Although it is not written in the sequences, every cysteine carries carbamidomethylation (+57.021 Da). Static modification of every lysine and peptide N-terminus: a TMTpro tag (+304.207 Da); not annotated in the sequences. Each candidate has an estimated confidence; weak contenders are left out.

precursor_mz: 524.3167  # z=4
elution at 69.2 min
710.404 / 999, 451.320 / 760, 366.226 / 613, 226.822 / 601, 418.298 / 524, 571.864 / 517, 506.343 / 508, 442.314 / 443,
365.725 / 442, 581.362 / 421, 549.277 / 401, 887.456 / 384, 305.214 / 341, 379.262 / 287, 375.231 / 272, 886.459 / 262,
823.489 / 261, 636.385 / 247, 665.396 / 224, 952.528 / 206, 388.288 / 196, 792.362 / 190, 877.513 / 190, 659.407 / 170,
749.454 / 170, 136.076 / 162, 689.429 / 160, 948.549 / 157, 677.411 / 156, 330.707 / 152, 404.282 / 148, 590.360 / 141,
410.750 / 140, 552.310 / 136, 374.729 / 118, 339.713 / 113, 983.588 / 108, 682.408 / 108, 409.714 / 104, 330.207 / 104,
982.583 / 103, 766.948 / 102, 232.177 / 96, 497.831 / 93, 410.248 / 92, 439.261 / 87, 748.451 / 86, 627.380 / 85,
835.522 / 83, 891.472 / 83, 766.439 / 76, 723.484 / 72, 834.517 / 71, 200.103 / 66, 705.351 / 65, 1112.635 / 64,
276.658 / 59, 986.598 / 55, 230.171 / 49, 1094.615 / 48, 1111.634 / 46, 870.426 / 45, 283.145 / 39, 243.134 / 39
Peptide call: LYELEMQKK (0.99)
Modifications: only the fixed ones
Molecular formula: C77[13C]21H163N15[15N]6O25S
Precursor error: +0.0 ppm
Bond coverage: 8 of 8
Ions assigned: b3+ (710.404) | y1+ (451.320) | b1+ (418.298) | y4++ (571.864) | y3++ (506.343) | y2++ (442.314) | b2+ (581.362) | whole tag (305.214) | b4+ (823.489) | y5++ (636.385) | b5+ (952.528) | imm(Y) (136.076) | a3+ (682.408) | y3-NH3++ (497.831) | y5-H2O++ (627.380) | int(EL) (243.134)

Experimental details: Proteins were cut into peptides with trypsin. Tandem mass spectra were obtained on Orbitrap Fusion Lumos.